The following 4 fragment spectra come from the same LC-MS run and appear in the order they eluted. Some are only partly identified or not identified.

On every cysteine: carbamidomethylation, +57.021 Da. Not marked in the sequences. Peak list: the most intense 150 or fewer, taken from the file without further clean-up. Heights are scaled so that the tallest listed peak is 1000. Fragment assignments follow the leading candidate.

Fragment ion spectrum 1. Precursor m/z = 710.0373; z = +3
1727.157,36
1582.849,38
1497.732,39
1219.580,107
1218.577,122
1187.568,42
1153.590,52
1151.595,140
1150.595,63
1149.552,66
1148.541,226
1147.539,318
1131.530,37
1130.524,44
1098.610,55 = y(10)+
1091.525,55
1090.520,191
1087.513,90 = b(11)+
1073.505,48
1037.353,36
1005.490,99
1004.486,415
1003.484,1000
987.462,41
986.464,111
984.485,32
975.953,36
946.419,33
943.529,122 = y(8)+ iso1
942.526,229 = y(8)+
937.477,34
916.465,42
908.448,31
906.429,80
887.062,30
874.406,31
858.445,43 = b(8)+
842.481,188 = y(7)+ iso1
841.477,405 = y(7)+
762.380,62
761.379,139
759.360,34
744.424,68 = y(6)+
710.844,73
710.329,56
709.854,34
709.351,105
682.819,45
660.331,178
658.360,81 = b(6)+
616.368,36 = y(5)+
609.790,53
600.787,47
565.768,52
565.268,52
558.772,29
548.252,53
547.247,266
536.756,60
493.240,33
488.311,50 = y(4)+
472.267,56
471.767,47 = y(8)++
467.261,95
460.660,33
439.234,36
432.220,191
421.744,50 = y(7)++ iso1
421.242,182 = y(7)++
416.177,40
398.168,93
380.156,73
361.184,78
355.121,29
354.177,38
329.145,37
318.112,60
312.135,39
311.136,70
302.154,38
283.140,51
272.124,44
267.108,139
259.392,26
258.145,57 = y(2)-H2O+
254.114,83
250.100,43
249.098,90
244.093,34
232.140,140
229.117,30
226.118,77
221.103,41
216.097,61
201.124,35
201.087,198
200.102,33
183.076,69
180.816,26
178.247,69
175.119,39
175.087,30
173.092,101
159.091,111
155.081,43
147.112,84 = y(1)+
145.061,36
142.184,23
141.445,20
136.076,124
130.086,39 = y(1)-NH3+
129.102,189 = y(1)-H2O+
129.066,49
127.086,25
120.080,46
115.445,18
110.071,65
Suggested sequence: LKDMAVEAGN(+0.98)GVTPQQLVEK
Conf.: 90%
Competing matches: none
Mods: deamidation on N10
Chemical formula: C91H154N24O32S
Bond coverage: 10 of 19
Measured neutral mass: 2127.090 Da
Residues the ladder does not order: L1-V6, E7-A8, G9-N10, L17-E19

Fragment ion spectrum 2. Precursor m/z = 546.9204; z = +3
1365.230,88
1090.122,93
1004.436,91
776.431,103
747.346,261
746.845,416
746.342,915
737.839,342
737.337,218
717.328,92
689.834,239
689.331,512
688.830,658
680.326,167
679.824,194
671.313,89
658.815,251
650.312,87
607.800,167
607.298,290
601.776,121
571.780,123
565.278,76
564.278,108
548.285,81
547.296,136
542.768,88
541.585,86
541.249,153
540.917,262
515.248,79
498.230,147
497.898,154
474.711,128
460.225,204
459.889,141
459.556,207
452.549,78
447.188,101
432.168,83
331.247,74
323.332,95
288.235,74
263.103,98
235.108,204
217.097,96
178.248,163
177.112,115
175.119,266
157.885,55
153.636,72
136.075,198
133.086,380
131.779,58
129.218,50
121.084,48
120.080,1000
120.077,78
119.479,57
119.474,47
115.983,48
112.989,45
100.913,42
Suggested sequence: no peptide assigned
Measured neutral mass: 1637.739 Da

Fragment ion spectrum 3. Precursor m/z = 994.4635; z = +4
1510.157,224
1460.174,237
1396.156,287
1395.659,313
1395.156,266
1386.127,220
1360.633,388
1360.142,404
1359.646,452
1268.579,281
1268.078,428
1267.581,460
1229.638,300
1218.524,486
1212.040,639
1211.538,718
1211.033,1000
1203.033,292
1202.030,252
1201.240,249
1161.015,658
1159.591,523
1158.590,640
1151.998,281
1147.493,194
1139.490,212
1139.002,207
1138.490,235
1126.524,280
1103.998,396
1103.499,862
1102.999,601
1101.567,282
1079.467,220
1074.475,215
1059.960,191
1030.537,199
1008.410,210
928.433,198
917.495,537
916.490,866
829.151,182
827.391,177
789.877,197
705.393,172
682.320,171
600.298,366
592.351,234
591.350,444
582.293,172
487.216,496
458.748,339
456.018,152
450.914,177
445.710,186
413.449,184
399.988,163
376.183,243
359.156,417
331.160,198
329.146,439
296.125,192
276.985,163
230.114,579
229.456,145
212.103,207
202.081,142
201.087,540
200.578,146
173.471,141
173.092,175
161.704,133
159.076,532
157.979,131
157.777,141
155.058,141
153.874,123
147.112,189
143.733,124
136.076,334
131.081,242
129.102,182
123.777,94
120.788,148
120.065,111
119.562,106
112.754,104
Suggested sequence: none found
Measured neutral mass: 3973.825 Da

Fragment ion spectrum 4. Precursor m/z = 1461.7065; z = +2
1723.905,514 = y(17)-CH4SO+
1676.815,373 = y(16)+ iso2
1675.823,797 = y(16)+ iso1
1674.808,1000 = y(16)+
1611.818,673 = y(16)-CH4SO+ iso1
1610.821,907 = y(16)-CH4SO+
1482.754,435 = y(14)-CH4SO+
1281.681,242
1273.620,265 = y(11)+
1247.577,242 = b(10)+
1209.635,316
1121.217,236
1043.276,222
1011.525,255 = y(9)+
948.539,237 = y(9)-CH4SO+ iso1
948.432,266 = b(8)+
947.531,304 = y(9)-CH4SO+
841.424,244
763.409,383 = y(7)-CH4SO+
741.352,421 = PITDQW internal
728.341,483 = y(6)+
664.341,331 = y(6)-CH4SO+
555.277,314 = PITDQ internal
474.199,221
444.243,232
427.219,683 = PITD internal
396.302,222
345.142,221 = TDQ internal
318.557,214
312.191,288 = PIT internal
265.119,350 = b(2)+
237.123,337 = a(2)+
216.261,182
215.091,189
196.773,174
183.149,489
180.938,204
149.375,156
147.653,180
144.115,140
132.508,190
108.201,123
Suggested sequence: TYEPITDQWIGASSVFDALVSM(+15.99)ATFR at M+1
Conf.: 60%
Competing matches: none
Measured neutral mass: 2921.398 Da (M+1 peak)

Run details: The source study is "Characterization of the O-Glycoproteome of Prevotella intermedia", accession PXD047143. Species sampled: Prevotella intermedia ATCC 25611 = DSM 20706. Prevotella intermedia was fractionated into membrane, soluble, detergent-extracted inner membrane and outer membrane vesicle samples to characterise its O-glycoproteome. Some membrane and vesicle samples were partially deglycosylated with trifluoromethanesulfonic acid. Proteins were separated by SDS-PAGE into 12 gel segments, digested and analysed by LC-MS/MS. Recorded for this sample: strain: ATCC 25611. Proteolytic enzyme: trypsin. Analysis was carried out on Orbitrap Fusion Lumos.